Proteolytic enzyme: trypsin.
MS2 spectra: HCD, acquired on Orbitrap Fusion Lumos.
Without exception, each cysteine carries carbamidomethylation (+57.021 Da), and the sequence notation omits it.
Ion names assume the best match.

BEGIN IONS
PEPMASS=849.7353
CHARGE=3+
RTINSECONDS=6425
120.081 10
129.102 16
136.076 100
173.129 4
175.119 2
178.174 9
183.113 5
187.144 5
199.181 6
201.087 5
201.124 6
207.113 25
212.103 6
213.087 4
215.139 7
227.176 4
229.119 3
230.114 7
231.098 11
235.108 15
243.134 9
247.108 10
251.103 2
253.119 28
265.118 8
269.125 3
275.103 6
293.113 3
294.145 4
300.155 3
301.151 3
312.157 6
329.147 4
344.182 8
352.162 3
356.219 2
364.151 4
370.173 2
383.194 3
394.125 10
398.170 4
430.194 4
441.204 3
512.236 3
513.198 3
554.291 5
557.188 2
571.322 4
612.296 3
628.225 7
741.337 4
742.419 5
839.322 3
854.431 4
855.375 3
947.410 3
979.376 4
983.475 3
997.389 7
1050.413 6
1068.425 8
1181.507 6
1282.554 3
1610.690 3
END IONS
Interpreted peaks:
| m/z | ion |
|---|---|
| 253.119 | y2 +YA |
| 235.108 | b2 +AY |
| 398.170 | b3 +Y |
| 513.198 | b4 +D |
| 628.225 | b5 +D |
| 839.322 | b7 +PN |
| 997.389 | b9 +GT |
| 1068.425 | b10 +A |
| 1181.507 | b11 +L |
| 1282.554 | b12 +T |
| 1610.690 | b15 +QAE |
| 364.151 | y3-H2O |
| 979.376 | b9-H2O |
| 1050.413 | b10-H2O |
| 207.113 | a2 |
| 370.173 | a3 |
| 173.129 | internal VT-CO |
| 183.113 | internal VT-H2O |
| 187.144 | internal LT-CO |
| 199.181 | internal LI-CO |
| 201.087 | internal AE |
| 201.124 | internal VT |
| 212.103 | internal PN |
| 213.087 | internal DP |
| 215.139 | internal LT |
| 227.176 | internal LI |
| 229.119 | internal EV |
| 230.114 | internal TQ |
| 231.098 | internal TE |
| 243.134 | internal EL |
| 265.118 | internal EY-CO |
| 269.125 | internal PNG |
| 275.103 | internal EY-H2O |
| 293.113 | internal EY |
| 300.155 | internal AEV |
| 301.151 | internal TQA |
| 329.147 | internal QAE |
| 344.182 | internal TEL |
| 356.219 | internal ELI |
| 394.125 | internal YDD |
| 430.194 | internal TQAE |
| 554.291 | internal PNGTAL |
| 557.188 | internal YYDD |
| 136.076 | Y immonium |
Possible sequences:
- AYYDDPNGTALTQAEVTELIEYA (0.99)
Mods: none
Elemental formula: C113H167N25O42
Calculated monoisotopic mass: 2546.1700 Da
Error: +5.5 ppm
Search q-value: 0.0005
Observed mass: 2546.184 Da
Residues whose order the peaks leave open: A1-Y2, P6-N7, G8-T9, Q13-E15, V16-E21, Y22-A23